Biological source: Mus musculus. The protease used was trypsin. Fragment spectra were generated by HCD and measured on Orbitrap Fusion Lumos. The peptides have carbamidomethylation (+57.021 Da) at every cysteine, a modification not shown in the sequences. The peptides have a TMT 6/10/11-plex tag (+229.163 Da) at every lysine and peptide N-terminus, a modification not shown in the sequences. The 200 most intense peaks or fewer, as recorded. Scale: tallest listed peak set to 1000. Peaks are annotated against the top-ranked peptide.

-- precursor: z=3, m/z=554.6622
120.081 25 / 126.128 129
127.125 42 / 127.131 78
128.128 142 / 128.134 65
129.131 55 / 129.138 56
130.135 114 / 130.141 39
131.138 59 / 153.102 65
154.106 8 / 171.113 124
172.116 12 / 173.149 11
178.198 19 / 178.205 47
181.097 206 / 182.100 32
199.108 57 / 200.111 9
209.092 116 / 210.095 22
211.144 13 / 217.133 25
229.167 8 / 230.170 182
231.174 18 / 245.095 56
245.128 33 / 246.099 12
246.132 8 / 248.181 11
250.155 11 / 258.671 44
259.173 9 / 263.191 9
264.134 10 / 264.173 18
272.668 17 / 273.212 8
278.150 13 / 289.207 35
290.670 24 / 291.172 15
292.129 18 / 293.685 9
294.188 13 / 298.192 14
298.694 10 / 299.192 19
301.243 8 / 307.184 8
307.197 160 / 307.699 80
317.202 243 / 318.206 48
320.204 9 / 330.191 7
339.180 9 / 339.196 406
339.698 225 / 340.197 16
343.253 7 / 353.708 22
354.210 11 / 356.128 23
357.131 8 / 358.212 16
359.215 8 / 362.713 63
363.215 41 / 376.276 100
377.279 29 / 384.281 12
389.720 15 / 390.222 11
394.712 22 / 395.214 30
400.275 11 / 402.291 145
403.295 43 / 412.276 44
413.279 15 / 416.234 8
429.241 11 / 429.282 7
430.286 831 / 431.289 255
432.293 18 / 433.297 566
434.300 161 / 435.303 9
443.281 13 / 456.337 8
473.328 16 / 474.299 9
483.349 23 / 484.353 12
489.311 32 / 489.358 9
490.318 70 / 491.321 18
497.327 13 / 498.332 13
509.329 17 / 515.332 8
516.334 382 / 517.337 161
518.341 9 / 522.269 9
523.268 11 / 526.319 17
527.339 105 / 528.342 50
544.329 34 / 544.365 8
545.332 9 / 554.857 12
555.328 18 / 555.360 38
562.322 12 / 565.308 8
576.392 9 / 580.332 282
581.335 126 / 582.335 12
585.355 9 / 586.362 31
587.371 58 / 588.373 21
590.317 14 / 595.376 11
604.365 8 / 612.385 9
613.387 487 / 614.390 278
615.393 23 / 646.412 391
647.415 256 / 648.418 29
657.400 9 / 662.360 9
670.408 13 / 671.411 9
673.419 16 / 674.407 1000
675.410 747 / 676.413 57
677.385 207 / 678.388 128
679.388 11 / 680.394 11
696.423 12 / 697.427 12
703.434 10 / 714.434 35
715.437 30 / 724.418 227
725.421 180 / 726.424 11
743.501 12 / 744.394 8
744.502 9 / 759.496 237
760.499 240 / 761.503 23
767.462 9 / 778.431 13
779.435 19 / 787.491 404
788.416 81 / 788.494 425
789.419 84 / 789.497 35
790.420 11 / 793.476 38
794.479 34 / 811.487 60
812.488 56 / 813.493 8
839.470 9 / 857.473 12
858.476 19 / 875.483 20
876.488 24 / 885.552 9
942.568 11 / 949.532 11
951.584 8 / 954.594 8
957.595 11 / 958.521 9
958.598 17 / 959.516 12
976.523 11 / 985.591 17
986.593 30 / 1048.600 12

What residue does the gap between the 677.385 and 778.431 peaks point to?
The difference is 101.046, which corresponds to threonine (T), residue mass 101.048.

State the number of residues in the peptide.
Its length is 11 residues.

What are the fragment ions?
y1 +K 376.276; y2 +G 433.297; y3 +M(+15.99) 580.332; y3(2+) 290.670; y4 +P 677.385; y4(2+) 339.196; y5 +T 778.431; y5(2+) 389.720; y6 +P 875.483; b1 +S 317.202; b2 +L 430.286; b3 +P 527.339; b4 +F 674.407; b5 +L 787.491; b7 +PT 985.591; y3-64 516.334; y3-18 562.322; y3-64(2+) 258.671; y4-64 613.387; y4-64(2+) 307.197; y5-64 714.434; y6-64 811.487; y6-18 857.473; y6-18(2+) 429.241; b2-18 412.276; b3-18 509.329; a1 289.207; a2 402.291; a4 646.412; a5 759.496; a7 957.595; int. PT-28 171.113; int. PT-18 181.097; int. PT 199.108; int. LP 211.144; int. PF-28 217.133; int. PM(+15.99) 245.095; int. PF 245.128; int. LPF 358.212; immonium F 120.081; cleaved tag 230.170; tag reporter 126.128; tag reporter 127.125; tag reporter 127.131; tag reporter 128.128; tag reporter 128.134; tag reporter 129.131; tag reporter 129.138; tag reporter 130.135; tag reporter 130.141; tag reporter 131.138; int. PT-28 M+1 172.116; int. PT-18 M+1 182.100; int. PT M+1 200.111; cleaved tag M+1 231.174; int. PM(+15.99) M+1 246.099; int. PF M+1 246.132; y3-64(2+) M+1 259.173; y3(2+) M+1 291.172; y4-64(2+) M+1 307.699; b1 M+1 318.206; y4(2+) M+1 339.698; y4(2+) M+2 340.197; int. LPF M+1 359.215; y1 M+1 377.279; y5(2+) M+1 390.222; a2 M+1 403.295; b2-18 M+1 413.279; b2 M+1 431.289; b2 M+2 432.293; y2 M+1 434.300; y2 M+2 435.303; y3-64 M+1 517.337; y3-64 M+2 518.341; b3 M+1 528.342; y3 M+1 581.335; y3 M+2 582.335; y4-64 M+1 614.390; y4-64 M+2 615.393; a4 M+1 647.415; a4 M+2 648.418; b4 M+1 675.410; b4 M+2 676.413; y4 M+1 678.388; y4 M+2 679.388; y5-64 M+1 715.437; y6-64 M+1 812.488; y6-64 M+2 813.493

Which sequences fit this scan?
* SLPFLPTPM(+15.99)GK | very high, 99%

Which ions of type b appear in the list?
b1, b2, b3, b4, b5 and b7.

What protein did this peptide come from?
2-hydroxyacyl-CoA lyase 1 (Hacl1, Q9QXE0), residues 244 to 254.

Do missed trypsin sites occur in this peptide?
No site was missed.

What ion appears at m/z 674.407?
The m/z 674.407 peak is b4, meaning the first 4 residues (SLPF), charge 1+.